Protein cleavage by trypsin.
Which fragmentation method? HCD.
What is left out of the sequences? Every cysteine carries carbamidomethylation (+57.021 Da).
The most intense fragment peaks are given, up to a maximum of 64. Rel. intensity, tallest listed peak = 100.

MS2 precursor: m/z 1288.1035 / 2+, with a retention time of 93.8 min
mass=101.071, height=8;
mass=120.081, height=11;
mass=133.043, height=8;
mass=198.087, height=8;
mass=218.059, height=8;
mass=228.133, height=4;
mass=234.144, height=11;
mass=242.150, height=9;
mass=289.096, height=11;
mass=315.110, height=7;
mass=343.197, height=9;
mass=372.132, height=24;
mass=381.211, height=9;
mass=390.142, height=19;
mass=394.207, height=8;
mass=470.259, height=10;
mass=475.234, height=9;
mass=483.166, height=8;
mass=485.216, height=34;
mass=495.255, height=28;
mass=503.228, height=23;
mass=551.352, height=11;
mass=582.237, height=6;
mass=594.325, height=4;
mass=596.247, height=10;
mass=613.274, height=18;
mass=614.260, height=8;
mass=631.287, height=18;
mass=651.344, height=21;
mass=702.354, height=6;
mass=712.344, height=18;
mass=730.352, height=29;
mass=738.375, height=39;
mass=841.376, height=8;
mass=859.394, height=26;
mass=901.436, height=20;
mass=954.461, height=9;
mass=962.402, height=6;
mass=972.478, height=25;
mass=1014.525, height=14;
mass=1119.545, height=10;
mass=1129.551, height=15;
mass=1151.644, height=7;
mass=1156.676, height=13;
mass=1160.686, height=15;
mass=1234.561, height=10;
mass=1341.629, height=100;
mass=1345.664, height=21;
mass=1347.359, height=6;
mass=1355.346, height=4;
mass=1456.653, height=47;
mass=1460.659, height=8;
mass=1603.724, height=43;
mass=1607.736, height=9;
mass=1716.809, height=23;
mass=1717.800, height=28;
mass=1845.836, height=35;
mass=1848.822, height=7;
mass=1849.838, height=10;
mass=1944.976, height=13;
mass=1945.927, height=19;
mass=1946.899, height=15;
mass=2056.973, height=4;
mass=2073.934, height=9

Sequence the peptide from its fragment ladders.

The precursor, m/z 1288.1035 with charge state 2+, has neutral mass 2574.192 Da.

y series, reading in from the C-terminus, initial value water plus a proton (19.018):
y2 234.144: +215.126 = a gap that may be K + S (this step gives no order)
y3 381.211: +147.067 = F
y4 495.255: +114.044 = N
y5 594.325: +99.070 = V
y6 651.344: +57.019 = G
y7 738.375: +87.031 = S
y8 901.436: +163.061 = Y
y9 1014.525: +113.089 = L/I
y10 1129.551: +115.026 = D
y12 1341.629: +212.078 = a gap that may be D + P (this step gives no order)
y13 1456.653: +115.024 = D
y14 1603.724: +147.071 = F
y15 1716.809: +113.085 = L/I
y16 1845.836: +129.027 = E
What remains between the final y ion and the whole peptide (MH+)? 729.36 = a gap that this step does not resolve

b ions read from the N-terminal end; the starting point is a proton (1.007):
b2 218.059: +217.052 = a gap that may be C(+57.02) + G (this step gives no order)
b3 289.096: +71.037 = A
b4 390.142: +101.046 = T
b5 503.228: +113.086 = L/I
b6 631.287: +128.059 = Q
b7 730.352: +99.065 = V
b8 859.394: +129.042 = E
b9 972.478: +113.084 = L/I
b10 1119.545: +147.067 = F
b11 1234.561: +115.016 = D

From these steps alone: [gap 217.052]ATLQVELFD[gap 212.078]DLYSGVNF[gap 215.126]. L stands for leucine or isoleucine, which have the same mass.

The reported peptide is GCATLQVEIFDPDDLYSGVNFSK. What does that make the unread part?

217.052: GC[+57.0215], 217.052 by calculation
212.078: PD, 212.080 by calculation
215.126: SK, 215.127 by calculation
The peptide's calculated mass is 2574.195 Da.

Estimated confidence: 99%
Annotation:
ion	m/z
imm. Q	101.071
imm. F	120.081
imm. C(cam)	133.043
b_2+	218.059
int(QV)	228.133
y_2+	234.144
int(LQ)	242.150
b_3+	289.096
int(TLQ)	343.197
b_4-H2O+	372.132
y_3+	381.211
b_4+	390.142
int(LQVE)	470.259
a_5+	475.234
b_5-H2O+	485.216
y_4+	495.255
b_5+	503.228
y_5+	594.325
b_6-H2O+	613.274
b_6-NH3+	614.260
b_6+	631.287
y_6+	651.344
a_7+	702.354
b_7-H2O+	712.344
b_7+	730.352
y_7+	738.375
b_8-H2O+	841.376
b_8+	859.394
y_8+	901.436
b_9-H2O+	954.461
b_9+	972.478
y_9+	1014.525
b_10+	1119.545
y_10+	1129.551
b_11+	1234.561
y_12+	1341.629
y_13+	1456.653
y_14+	1603.724
y_15+	1716.809
y_15+ 13C	1717.800
y_16+	1845.836